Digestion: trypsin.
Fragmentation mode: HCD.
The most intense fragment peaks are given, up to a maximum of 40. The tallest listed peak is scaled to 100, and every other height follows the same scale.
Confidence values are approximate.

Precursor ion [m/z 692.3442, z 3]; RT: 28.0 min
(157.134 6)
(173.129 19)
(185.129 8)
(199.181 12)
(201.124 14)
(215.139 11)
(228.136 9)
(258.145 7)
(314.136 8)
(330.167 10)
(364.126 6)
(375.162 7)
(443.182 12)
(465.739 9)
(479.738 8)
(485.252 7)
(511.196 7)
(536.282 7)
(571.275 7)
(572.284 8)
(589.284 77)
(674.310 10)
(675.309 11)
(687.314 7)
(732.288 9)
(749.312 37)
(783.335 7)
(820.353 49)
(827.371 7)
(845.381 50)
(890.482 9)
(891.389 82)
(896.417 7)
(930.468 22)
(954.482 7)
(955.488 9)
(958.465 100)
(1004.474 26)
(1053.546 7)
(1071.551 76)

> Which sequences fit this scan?
IAYHSDTGLLIAAC[+57.0215]PSEEK, very strong, 99%

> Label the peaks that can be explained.
157.13  a2
185.13  b2
258.15  y2-H2O
314.14  int(PSE)
375.16  y6^2
443.18  int(PSEE)
479.74  b9^2
485.25  b4
536.28  b10^2
571.28  y5-H2O
572.28  b5
589.28  y5
687.31  b6
732.29  y6-NH3
749.31  y6
820.35  y7
827.37  b8-H2O
845.38  b8
891.39  y8
930.47  a9
958.47  b9
1004.47  y9
1053.55  b10-H2O
1071.55  b10

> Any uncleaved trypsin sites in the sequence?
None were missed.

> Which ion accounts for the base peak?
What appears at m/z 958.465 is b9, namely the first 9 residues (IAYHSDTGL), charge 1+.

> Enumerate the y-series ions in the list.
y5, y6, y7, y8 and y9.

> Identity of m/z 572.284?
m/z 572.284 is identified as b5, representing the first 5 residues (IAYHS), charge 1+.